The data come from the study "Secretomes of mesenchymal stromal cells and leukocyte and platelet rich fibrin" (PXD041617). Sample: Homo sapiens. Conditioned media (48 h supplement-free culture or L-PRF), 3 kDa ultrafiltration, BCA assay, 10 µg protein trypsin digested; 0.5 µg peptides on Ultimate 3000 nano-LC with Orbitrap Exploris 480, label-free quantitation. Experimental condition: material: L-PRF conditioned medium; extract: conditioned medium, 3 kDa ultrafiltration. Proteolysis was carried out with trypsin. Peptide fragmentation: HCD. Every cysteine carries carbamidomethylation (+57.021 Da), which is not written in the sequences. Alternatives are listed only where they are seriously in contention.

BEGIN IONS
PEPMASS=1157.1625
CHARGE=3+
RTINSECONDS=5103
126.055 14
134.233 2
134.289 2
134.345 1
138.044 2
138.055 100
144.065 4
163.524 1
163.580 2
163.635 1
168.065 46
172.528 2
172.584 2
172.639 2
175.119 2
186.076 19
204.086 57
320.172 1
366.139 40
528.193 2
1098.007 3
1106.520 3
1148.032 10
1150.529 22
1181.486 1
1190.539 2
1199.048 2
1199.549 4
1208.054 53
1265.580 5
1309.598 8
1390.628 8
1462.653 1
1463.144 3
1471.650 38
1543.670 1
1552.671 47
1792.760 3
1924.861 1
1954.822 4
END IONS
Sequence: not identified